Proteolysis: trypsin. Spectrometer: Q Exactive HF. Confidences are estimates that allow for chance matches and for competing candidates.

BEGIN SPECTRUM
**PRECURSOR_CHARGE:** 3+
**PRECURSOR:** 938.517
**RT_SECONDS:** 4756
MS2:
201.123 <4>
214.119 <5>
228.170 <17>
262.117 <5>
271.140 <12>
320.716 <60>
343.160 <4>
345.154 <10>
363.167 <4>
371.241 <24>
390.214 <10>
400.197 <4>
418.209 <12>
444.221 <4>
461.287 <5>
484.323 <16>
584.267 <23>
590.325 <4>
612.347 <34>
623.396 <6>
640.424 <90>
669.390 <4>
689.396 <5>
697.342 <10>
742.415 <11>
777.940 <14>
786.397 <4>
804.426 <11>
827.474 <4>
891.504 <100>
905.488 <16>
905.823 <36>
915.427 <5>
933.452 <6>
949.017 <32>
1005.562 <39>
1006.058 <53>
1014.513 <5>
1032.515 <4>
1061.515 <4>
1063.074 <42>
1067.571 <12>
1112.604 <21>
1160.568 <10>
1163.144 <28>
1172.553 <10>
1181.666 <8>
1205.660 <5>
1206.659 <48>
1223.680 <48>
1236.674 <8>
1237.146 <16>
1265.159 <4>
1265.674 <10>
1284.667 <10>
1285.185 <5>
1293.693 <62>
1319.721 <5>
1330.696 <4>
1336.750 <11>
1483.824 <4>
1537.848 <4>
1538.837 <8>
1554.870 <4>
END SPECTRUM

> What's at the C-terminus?
Arginine, written R.

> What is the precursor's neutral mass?
Neutral mass: 2812.529 Da; formula: (m/z − 1.00728) × 3.

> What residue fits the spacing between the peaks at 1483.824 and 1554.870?
The spacing comes out at 71.046. That corresponds to alanine (A), residue mass 71.037.

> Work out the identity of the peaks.
- y17^2, 891.504
- y5, 640.424
- y25^2, 1293.693
- y5^2, 320.716
- y19^2 isotope, 1006.058
- y11-NH3, 1206.659
- y11, 1223.680
- y20^2, 1063.074
- y19^2, 1005.562
- y26^3 isotope, 905.823
- y11^2, 612.347
- y18^2, 949.017
- y22^2, 1163.144
- y3, 371.241
- internal PGSQVD, 584.267
- y21^2, 1112.604
- b2, 228.170
- y26^3, 905.488
- y14^2, 777.940
- b8, 804.426
- y13^2, 742.415
- y12, 1336.750
- internal KGGF, 390.214
- y25-H2O^2, 1284.667
- y23^2, 1236.674
- y5-NH3, 623.396
- internal GGF, 262.117
- y25-NH3^2, 1285.185
- y11-H2O, 1205.660
- b10-H2O, 1014.513
- b7, 689.396
- internal TV, 201.123
- y24^2, 1265.159
- y15^2, 827.474
- y14-NH3, 1537.848
- b6, 590.325
- y13, 1483.824
- b14, 1330.696
- internal GGFT, 363.167
- internal QVD, 343.160
- y14, 1554.870

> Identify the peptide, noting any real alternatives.
#1 VKGGFTVDLDGAVAFLPGSQVDIRPVR (confidence 0.99)